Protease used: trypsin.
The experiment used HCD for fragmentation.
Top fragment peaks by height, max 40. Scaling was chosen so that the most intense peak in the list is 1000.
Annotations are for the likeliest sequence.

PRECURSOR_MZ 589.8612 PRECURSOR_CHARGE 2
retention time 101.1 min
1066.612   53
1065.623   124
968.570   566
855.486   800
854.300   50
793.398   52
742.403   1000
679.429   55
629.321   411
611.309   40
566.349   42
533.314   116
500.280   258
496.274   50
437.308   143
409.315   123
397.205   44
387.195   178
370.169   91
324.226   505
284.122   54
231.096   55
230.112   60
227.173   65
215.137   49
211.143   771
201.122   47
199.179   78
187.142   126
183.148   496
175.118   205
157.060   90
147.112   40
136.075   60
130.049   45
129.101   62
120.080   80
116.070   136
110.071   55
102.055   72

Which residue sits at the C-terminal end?
That is arginine (R).

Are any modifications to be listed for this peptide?
None to report.

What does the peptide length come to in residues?
Residue count: 10.

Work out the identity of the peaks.
102.055 -> immonium E | 175.118 -> y1+ | 183.148 -> a2+ | 199.179 -> internal LI-CO | 211.143 -> b2+ | 227.173 -> internal LI | 324.226 -> b3+ | 370.169 -> y3-NH3+ | 387.195 -> y3+ | 409.315 -> a4+ | 437.308 -> b4+ | 500.280 -> y4+ | 533.314 -> y9++ | 566.349 -> internal PLIIE | 611.309 -> y5-H2O+ | 629.321 -> y5+ | 679.429 -> b6+ | 742.403 -> y6+ | 855.486 -> y7+ | 968.570 -> y8+ | 1065.623 -> y9+

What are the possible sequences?
LPLIIEIPDR
Probability: 99%